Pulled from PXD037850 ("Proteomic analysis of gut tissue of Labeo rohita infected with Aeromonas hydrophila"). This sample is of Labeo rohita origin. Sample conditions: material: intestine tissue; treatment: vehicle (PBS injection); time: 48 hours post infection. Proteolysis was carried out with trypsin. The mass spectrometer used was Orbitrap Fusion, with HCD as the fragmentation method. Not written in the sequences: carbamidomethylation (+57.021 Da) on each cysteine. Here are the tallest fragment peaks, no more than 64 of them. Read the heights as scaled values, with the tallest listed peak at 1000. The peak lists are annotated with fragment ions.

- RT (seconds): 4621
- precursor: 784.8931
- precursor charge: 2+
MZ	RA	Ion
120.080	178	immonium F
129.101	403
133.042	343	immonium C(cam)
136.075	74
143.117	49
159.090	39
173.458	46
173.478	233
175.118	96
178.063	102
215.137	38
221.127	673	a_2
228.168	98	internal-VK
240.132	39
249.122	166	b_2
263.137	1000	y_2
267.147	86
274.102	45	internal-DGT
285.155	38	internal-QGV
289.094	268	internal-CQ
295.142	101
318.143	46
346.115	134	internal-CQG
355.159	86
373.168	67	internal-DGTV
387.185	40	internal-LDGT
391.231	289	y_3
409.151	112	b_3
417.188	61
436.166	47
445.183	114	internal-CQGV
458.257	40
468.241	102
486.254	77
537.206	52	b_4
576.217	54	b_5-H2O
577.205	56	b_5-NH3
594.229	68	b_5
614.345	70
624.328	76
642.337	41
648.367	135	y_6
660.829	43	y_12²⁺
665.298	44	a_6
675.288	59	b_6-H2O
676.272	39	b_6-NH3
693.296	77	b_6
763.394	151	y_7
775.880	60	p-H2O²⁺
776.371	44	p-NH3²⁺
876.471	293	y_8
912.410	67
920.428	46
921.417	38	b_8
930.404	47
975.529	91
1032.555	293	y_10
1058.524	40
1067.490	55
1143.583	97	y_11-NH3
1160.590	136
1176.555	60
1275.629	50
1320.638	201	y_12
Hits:
#1 TFCQGVLDGTVKPF	99%
Mods: only the fixed ones
Chemical formula: C71H109N17O21S
Precursor error: +0.8 ppm
Matched intensity: 68%
Backbone bonds with an ion: 9 of 13
Source protein: Protein disulfide-isomerase (H4Q32_005533, A0ABQ8N100)
Residues: 384-397
Measured neutral mass: 1567.772 Da